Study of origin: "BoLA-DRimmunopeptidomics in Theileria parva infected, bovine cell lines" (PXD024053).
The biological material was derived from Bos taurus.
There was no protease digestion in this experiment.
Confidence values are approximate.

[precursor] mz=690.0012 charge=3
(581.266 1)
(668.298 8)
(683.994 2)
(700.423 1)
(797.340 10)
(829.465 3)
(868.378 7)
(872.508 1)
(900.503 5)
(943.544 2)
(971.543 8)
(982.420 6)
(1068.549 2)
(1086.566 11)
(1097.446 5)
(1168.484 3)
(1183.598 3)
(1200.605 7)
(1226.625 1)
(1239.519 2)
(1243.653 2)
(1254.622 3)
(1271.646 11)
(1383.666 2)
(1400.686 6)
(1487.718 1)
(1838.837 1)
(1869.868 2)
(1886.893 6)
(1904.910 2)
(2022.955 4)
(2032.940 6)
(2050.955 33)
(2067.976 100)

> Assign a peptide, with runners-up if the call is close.
TKRKWEAADNAESERNY, secure, 99%

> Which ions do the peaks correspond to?
y_4 (581.266) | y_5 (668.298) | precursor-H2O^3 (683.994) | b_5 (700.423) | y_6 (797.340) | b_6 (829.465) | y_7 (868.378) | a_7 (872.508) | b_7 (900.503) | a_8 (943.544) | b_8 (971.543) | y_8 (982.420) | b_9-H2O (1068.549) | b_9 (1086.566) | y_9 (1097.446) | y_10 (1168.484) | b_10 (1200.605) | y_11 (1239.519) | a_11 (1243.653) | b_11-NH3 (1254.622) | b_11 (1271.646) | b_12-NH3 (1383.666) | b_12 (1400.686) | b_13 (1487.718) | y_15 (1838.837) | b_16-NH3 (1869.868) | b_16 (1886.893) | precursor (2067.976)

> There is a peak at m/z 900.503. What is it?
Assignment for m/z 900.503: b_7, i.e. the first 7 residues (TKRKWEA), charge 1+.

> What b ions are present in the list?
b5, b6, b7, b8, b9, b10, b11, b12, b13 and b16.

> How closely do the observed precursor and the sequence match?
From the calculated m/z, 689.9996, an error of +2.3 ppm follows.